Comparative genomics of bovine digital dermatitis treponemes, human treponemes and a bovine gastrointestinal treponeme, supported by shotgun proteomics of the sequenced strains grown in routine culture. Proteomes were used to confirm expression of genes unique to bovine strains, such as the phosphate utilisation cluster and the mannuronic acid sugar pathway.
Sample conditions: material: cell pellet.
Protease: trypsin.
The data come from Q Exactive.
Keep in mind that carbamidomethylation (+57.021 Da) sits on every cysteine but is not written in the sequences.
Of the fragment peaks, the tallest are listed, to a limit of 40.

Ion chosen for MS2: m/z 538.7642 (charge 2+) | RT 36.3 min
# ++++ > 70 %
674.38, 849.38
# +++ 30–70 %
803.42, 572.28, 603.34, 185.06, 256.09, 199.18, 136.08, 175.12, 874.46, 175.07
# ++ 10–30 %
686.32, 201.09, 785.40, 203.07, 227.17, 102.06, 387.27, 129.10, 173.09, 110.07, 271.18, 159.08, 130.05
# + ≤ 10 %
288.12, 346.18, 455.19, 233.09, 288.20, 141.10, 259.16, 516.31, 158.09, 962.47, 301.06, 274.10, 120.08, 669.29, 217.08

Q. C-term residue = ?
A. Arginine, written R.

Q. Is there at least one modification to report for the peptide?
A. No, nothing to report.

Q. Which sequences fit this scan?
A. DSAEASEVLR
Confidence: 99%
Other candidates: n/a

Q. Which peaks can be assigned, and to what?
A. 102.06 [E immonium], 158.09 [y1-NH3], 159.08 [int(SA)], 173.09 [int(AE-CO)], 175.07 [a2], 175.12 [y1], 185.06 [b2-H2O], 201.09 [int(AE)], 203.07 [b2], 217.08 [int(SE)], 256.09 [b3-H2O], 271.18 [y2-NH3], 274.10 [b3], 288.12 [int(SAE)], 288.20 [y2], 387.27 [y3], 516.31 [y4], 603.34 [y5], 674.38 [y6], 785.40 [y7-H2O], 803.42 [y7], 874.46 [y8]
Probable second peptide in the scan: ILYNPENGR, charge 2, m/z 538.28; its peaks: 227.17 [b2], 346.18 [y3], 572.28 [y5], 686.32 [y6], 849.38 [y7], 962.47 [y8]